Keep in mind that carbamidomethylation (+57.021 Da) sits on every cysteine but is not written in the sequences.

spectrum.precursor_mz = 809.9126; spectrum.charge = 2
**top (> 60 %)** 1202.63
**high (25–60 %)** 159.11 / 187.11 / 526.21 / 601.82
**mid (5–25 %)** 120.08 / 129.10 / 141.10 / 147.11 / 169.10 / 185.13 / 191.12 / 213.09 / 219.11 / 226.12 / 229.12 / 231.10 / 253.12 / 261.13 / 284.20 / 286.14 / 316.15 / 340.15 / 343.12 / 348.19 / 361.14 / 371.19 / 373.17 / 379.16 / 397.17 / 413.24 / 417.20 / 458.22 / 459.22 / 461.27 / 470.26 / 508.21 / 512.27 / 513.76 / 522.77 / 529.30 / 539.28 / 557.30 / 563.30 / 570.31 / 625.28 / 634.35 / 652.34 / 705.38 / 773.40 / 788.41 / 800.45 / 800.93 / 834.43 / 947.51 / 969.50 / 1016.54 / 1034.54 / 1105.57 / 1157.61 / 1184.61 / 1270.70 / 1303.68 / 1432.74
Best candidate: SVETPASIEAASELSK
Estimated confidence: firm
Also possible: none in contention
PTMs: none
Molecular formula: C68H115N17O28
Calculated mass: 1617.8097 Da
Share of listed intensity explained: 51%
Backbone bonds with an ion: 11 of 15
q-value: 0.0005
Protein match: Catalase B (catB, Q877A8)
Species: Aspergillus oryzae
Cleavage: one end was not made by the enzyme
Order not fixed by the main ion series: S1-V2, S12-S15
Fragment ions:
* 129.10 = y1-H2O
* 147.11 = y1
* 159.11 = a2
* 169.10 = b2-H2O
* 187.11 = b2
* 213.09 = int. ET-H2O
* 229.12 = int. VE
* 231.10 = int. ET
* 316.15 = b3
* 417.20 = b4
* 563.30 = y5
* 601.82 = y12 2+
* 634.35 = y6
* 652.34 = y13 2+
* 705.38 = y7
* 834.43 = y8
* 947.51 = y9
* 1016.54 = y10-H2O
* 1034.54 = y10
* 1105.57 = y11
* 1184.61 = y12-H2O
* 1202.63 = y12
* 1303.68 = y13

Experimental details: The study's record names Lathyrus oleraceus and Aspergillus oryzae RIB40. The sample: material: aqueous extract of colonized pea; time: 7 days; medium: whole yellow pea (solid-state fermentation). Enzyme: trypsin. Instrument = Orbitrap Exploris 480.